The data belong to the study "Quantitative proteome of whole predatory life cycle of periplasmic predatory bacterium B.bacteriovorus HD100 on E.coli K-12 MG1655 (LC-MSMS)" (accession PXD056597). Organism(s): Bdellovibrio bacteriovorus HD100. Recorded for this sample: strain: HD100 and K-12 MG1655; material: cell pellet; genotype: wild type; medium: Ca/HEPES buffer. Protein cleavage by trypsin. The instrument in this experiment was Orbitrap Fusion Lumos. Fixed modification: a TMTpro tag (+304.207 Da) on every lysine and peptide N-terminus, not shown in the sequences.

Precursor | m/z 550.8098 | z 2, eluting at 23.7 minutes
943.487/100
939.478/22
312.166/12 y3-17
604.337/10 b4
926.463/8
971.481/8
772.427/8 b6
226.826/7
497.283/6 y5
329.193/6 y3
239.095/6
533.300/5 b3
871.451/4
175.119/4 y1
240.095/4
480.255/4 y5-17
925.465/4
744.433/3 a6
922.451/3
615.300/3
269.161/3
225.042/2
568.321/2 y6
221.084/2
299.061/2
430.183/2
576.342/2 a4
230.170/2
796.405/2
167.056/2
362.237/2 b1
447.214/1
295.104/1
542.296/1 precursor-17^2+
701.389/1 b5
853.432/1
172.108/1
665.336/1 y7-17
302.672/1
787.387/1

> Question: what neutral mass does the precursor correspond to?
1099.605 Da; that is (m/z − 1.00728) times 2.

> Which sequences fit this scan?
GGNAPAPGR - very strong, 99%

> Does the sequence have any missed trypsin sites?
The peptide contains none.

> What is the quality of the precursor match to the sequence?
The m/z should be 550.8102 in theory, so the error is -0.8 ppm.

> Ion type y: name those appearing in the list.
y1, y3, y5 and y6.

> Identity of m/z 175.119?
The peak at m/z 175.119 comes from y1, that is, the last residue (R), charge 1+.